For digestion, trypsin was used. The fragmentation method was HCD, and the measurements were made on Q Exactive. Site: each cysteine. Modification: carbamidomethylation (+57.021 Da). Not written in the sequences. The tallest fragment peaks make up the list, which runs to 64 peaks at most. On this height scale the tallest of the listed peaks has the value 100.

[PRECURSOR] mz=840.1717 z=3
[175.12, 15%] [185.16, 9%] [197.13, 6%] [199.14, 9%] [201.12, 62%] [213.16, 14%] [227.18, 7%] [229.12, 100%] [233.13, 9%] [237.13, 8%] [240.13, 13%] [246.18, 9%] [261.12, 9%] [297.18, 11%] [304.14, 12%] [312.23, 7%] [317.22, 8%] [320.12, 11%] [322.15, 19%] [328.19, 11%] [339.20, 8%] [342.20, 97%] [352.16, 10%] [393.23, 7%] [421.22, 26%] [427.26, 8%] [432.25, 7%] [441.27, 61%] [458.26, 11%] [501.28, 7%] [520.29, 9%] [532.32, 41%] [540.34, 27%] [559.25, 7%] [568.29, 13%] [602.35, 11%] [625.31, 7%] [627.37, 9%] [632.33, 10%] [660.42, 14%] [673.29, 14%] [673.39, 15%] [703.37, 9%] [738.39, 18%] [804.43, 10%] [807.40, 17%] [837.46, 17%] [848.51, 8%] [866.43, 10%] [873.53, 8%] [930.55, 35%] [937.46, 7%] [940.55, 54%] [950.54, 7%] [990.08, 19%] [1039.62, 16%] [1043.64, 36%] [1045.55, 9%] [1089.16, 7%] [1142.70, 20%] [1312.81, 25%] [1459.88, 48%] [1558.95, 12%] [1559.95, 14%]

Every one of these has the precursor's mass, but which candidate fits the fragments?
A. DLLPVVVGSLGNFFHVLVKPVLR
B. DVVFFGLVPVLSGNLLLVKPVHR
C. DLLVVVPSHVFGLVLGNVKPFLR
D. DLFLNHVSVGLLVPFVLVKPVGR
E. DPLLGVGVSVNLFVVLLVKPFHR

Answer: C, DLLVVVPSHVFGLVLGNVKPFLR.

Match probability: 0.99
Explained peaks:
b2 229.12
b3 342.20
a2 201.12
b4 441.27
y17^2 940.55
y13 1459.88
y4 532.32
y9 1043.64
y8 930.55
b5 540.34
int VPSH 421.22
y12 1312.81
y10 1142.70
int PSH 322.15
y18^2 990.08
y19^2 1039.62
y1 175.12
int LV 213.16
y14 iso1 1559.95
y5 660.42
int PSHVF 568.29
y14 1558.95
int PSH-18 304.14
int LV-28 185.16
int VV 199.14
y15^2 848.51
int HV 237.13
y7 873.53
int LVV 312.23
int LL 227.18
int PSHVFG 625.31
y20^2 1089.16
int VP 197.13
Likely co-fragmented peptide: FGDPAANPYLSYSAM[Oxidation]LMAGLDGIK/3 at m/z 840.08, with y3 317.22, b3 320.12, y4 432.25, b6 559.25, y6 602.35, b7 673.29, y7 673.39, y8 804.43